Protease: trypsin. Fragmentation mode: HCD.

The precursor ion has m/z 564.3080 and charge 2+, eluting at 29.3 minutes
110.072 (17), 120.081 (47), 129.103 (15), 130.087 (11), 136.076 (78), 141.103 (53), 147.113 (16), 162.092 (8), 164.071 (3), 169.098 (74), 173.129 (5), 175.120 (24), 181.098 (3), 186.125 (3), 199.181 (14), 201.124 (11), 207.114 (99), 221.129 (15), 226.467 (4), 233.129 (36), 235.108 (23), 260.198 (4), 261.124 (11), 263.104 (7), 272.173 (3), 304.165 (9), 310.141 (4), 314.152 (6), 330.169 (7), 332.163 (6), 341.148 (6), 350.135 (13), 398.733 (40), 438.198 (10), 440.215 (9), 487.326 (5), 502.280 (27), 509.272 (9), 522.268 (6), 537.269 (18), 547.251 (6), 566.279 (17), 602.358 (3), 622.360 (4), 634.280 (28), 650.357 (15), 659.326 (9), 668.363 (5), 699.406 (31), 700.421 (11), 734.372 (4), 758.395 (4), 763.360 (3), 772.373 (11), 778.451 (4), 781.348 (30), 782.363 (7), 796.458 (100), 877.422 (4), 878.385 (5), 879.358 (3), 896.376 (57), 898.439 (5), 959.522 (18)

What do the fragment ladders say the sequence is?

Given a precursor m/z of 564.3080 and a charge of 2+, the neutral mass equals 1126.601 Da.

Start at 19.018 (water plus a proton) and follow the y series from the C-terminus:
y1 147.113: +128.095 = K
y2 260.198: +113.085 = L/I
y4 487.326: +227.128 = a gap that may be A + R, or L/I + N, or Q + V (this step gives no order)
y5 602.358: +115.032 = D
y6 699.406: +97.048 = P
y7 796.458: +97.052 = P
y8 959.522: +163.064 = Y
Taking the last y ion from MH+ leaves 168.09 = a gap that may be A + P (this step gives no order)

b ladder, starting at 1.007 for a proton, read from the N-terminus:
b2 169.098: +168.091 = a gap that may be A + P (this step gives no order)
b3 332.163: +163.065 = Y

So far the sequence reads [gap 168.091]YPPD[gap 227.128]LK, with masses in place of the unread parts. L stands for leucine or isoleucine, which have the same mass.

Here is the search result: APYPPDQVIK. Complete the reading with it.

The gap of 168.091 is AP, calculated 168.090.
The gap of 227.128 is QV, calculated 227.127.
The whole peptide comes to 1126.602 Da, against 1126.601 measured.

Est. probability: 0.99
Assigned peaks: {"y1 +K": 147.11, "y2 +I": 260.20, "y4 +QV": 487.33, "y5 +D": 602.36, "y6 +P": 699.41, "y7 +P": 796.46, "y7++": 398.73, "y8 +Y": 959.52, "b2 +AP": 169.10, "b3 +Y": 332.16, "y1-H2O": 129.10, "y1-NH3": 130.09, "y7-H2O": 778.45, "b3-H2O": 314.15, "a2": 141.10, "a3": 304.17, "internal PY-CO": 233.13, "internal PY": 261.12, "internal PPD": 310.14, "internal PDQ": 341.15, "internal PPDQ": 438.20, "internal PDQV": 440.22, "internal PPDQV": 537.27, "internal PPDQVI": 650.36, "imm Y": 136.08}